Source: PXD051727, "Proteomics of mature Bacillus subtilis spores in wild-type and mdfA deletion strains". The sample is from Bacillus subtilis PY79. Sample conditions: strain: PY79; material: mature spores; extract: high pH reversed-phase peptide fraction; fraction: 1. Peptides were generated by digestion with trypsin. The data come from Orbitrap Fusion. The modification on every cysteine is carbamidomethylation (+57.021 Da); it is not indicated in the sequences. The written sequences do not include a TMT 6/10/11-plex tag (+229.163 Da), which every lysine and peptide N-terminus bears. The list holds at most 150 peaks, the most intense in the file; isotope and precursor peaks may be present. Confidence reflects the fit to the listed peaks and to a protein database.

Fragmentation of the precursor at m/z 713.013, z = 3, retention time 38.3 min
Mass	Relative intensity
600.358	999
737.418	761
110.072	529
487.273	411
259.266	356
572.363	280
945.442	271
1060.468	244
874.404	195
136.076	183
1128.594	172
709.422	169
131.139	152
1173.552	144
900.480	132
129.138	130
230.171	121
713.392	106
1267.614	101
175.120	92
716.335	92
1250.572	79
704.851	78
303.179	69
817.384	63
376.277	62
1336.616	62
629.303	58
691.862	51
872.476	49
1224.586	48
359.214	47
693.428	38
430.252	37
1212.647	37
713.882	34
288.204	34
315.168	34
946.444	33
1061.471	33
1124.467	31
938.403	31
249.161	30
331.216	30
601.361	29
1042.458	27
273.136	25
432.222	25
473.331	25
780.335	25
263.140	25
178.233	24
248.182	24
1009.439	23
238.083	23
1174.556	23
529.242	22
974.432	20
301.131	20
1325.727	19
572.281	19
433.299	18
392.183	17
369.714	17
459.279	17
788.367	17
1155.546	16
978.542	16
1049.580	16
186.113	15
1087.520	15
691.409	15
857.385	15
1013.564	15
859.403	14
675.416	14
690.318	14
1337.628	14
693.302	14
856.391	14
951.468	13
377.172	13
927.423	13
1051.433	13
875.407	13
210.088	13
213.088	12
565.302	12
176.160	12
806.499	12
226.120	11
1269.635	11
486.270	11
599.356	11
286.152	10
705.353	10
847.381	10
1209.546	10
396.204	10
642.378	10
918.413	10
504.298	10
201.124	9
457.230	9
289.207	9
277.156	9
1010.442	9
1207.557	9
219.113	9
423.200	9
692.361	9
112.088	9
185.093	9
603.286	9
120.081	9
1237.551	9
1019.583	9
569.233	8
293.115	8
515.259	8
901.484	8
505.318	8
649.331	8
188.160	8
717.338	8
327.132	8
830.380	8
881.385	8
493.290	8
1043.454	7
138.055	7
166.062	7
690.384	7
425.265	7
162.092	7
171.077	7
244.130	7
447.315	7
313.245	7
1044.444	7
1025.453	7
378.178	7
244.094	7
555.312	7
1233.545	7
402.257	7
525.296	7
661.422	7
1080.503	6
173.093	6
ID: EAGIHYLDAGTSGGM[Oxidation]EGAR
Confidence: confident
PTMs: oxidation on M15
Chemical formula: C86[13C]4H142N25[15N]O32S
Calculated monoisotopic mass: 2136.0109 Da
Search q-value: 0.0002
Organism: Bacillus subtilis
Residues the ladder does not order: G13-M15, G17-A18
Matched peaks: 175.120 (y1), 303.179 (y3), 432.222 (y4), 693.302 (y7), 780.335 (y8), 881.385 (y9), 938.403 (y10), 1009.439 (y11), 1124.467 (y12), 1237.551 (y13), 359.214 (b1), 430.252 (b2), 487.273 (b3), 600.358 (b4), 737.418 (b5), 900.480 (b6), 1013.564 (b7), 1128.594 (b8), 286.152 (y3-NH3), 515.259 (y5-CH4SO), 572.281 (y6-CH4SO), 629.303 (y7-CH4SO), 716.335 (y8-CH4SO), 817.384 (y9-CH4SO), 874.404 (y10-CH4SO), 945.442 (y11-CH4SO), 1060.468 (y12-CH4SO), 1173.552 (y13-CH4SO), 1336.616 (y14-CH4SO), 331.216 (a1), 402.257 (a2), 459.279 (a3), 572.363 (a4), 709.422 (a5), 244.094 (internal DAG), 249.161 (internal YL-CO), 273.136 (internal HY-CO), 277.156 (internal YL), 301.131 (internal HY), 392.183 (internal YLD), 529.242 (internal HYLD), 110.072 (imm(H)), 112.088 (imm(R-NH3)), 136.076 (imm(Y)), 230.171 (tag ion), 129.138 (reporter), 131.139 (reporter), 601.361 (b4 M+1), 717.338 (y8-CH4SO M+1), 875.407 (y10-CH4SO M+1), 901.484 (b6 M+1), 946.444 (y11-CH4SO M+1), 1010.442 (y11 M+1), 1061.471 (y12-CH4SO M+1), 1174.556 (y13-CH4SO M+1), 1337.628 (y14-CH4SO M+1)